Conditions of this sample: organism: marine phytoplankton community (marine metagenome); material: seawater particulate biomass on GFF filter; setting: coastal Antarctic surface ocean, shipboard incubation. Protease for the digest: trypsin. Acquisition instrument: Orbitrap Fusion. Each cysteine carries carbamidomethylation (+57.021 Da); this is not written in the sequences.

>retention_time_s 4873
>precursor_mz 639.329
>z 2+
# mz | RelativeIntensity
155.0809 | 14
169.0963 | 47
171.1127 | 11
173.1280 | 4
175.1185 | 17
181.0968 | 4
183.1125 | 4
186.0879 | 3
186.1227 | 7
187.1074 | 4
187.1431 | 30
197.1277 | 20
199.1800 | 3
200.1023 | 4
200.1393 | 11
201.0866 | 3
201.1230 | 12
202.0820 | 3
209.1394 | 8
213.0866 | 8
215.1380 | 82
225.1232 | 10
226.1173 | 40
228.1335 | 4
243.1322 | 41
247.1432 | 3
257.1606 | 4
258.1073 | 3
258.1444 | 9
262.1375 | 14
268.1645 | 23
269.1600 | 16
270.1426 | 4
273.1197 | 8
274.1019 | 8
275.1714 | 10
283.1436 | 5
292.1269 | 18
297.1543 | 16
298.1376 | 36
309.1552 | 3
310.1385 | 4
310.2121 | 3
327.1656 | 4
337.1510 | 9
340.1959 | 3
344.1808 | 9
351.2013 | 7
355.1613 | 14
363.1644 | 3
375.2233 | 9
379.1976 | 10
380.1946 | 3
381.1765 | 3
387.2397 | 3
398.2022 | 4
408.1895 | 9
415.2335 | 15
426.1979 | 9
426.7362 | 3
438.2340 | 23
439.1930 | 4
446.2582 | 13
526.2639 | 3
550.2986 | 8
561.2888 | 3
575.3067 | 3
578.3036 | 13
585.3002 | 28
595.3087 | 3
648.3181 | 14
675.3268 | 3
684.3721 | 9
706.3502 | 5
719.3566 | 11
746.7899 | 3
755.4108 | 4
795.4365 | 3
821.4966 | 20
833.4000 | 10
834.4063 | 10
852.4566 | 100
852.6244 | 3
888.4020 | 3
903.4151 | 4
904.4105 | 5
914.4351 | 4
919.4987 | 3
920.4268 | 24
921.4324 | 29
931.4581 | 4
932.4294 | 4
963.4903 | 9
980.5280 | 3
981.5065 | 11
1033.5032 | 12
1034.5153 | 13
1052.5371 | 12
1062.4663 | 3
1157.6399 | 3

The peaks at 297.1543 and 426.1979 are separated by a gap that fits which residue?
The two peaks differ by 129.0436; this matches glutamate (E), residue mass 129.0426.

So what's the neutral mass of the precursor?
The value is 1276.643 Da, the product of (m/z − 1.00728) and 2.

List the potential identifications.
#1 AGPAEPAVFYQK (prob. 99%)

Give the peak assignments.
b(3) (226.1173) | y(2)-H2O (257.1606) | y(2)-NH3 (258.1444) | internal-PAV (268.1645) | a(4) (269.1600) | y(2) (275.1714) | b(4) (297.1543) | internal-PAE (298.1376) | internal-GPAE (355.1613) | a(5) (398.2022) | b(5)-H2O (408.1895) | internal-PAVF (415.2335) | b(5) (426.1979) | y(7)++ (426.7362) | y(3) (438.2340) | y(10)++ (575.3067) | y(4) (585.3002) | y(11)-NH3++ (595.3087) | y(5) (684.3721) | internal-PAVFYQ (706.3502) | y(6) (755.4108) | y(7) (852.4566) | y(8)-H2O (963.4903) | y(8) (981.5065) | y(9)-H2O (1034.5153) | y(9) (1052.5371)

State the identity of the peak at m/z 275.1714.
At m/z 275.1714: y(2), corresponding to the last 2 residues (QK), charge 1+.